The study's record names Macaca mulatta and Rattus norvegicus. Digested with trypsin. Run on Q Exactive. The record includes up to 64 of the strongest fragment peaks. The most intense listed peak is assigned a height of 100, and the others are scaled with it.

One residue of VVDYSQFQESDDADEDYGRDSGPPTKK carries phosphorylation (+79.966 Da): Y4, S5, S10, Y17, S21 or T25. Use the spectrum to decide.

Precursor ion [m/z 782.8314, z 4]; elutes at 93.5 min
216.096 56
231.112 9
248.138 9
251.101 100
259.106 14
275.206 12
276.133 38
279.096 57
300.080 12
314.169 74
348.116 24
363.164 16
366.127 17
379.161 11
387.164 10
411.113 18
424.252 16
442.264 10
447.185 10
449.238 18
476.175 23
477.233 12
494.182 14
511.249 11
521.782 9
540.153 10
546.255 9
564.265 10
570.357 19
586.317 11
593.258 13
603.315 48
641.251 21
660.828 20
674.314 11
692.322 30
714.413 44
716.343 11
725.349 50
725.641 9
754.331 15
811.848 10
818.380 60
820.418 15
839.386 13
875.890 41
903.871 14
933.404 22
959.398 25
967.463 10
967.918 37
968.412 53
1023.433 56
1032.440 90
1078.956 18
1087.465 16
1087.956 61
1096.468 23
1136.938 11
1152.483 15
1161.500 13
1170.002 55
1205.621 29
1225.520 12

With the modification at S10, the peptide reads VVDYSQFQES(ph)DDADEDYGRDSGPPTKK. Compatible with b5 at 564.265, b6 at 692.322 and b7 at 839.386: S10. Not compatible: S5. Evidence: b4 at 477.233, b6 at 692.322 and b7 at 839.386. Fits S10. Does not fit Y4. The fragment evidence, y11++ at 603.315, y13++ at 725.349 and y15++ at 818.380, agrees with S10 but not with Y17.

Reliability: 99%
Matched peaks: 216.096 = int SQ, 248.138 = int QF-CO, 251.101 = int YS, 275.206 = y2, 276.133 = int QF, 279.096 = int DY, 314.169 = b3, 348.116 = int DYS-H2O, 363.164 = int SQF, 366.127 = int DYS, 379.161 = int YSQ, 424.252 = int PPTK, 449.238 = a4, 477.233 = b4, 494.182 = int DYSQ, 521.782 = y10++, 546.255 = b5-H2O, 564.265 = b5, 570.357 = y5, 603.315 = y11++, 660.828 = y12++, 674.314 = b6-H2O, 692.322 = b6, 714.413 = y7, 716.343 = y13-H2O++, 725.349 = y13++, 818.380 = y15++, 839.386 = b7, 875.890 = y16++, 933.404 = y17++, 967.918 = y18-H3PO4++, 968.412 = y18-H3PO4++ isotope, 1032.440 = y19-H3PO4++, 1096.468 = y20-H3PO4++, 1136.938 = y20-NH3++, 1170.002 = y21-H3PO4++, 1205.621 = y11